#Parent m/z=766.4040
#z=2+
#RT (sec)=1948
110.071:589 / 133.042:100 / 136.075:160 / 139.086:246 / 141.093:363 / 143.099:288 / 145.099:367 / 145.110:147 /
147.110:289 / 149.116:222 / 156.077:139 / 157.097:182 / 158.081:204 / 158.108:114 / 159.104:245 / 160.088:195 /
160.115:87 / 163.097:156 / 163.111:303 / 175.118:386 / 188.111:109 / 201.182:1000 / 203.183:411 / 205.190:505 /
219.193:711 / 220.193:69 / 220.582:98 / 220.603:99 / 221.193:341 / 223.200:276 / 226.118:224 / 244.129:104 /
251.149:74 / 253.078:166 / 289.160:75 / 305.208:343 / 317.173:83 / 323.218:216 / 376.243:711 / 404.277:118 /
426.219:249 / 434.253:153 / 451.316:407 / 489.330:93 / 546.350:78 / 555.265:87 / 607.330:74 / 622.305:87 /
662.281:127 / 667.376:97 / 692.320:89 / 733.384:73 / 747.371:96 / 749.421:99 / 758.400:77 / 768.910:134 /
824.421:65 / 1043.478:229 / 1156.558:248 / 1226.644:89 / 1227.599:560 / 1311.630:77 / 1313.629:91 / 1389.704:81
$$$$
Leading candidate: (+304.21)-AIGFFHEHNR, probability 99%
Mods: an iTRAQ 8-plex tag on the N-terminus; Molecular formula: C63[13C]7H102N21[15N]O17; Monoisotopic mass: 1530.7998 Da; Share of listed intensity explained: 20%; Precursor neutral mass: 1530.793 Da; Peptide ends: one end was not made by the enzyme
Peak assignments:
110.071 immonium H
175.118 y1
289.160 y2
376.243 b1
426.219 y3
489.330 b2
546.350 b3
555.265 y4
692.320 y5
1043.478 y8
1156.558 y9

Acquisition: The biological material was derived from Penaeus vannamei. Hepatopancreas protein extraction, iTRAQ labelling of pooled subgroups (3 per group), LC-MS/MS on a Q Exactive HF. The sample: material: hepatopancreas; treatment: white spot syndrome virus infection; time: 12 h post infection. Proteolysis: trypsin. Spectra were acquired on Q Exactive HF.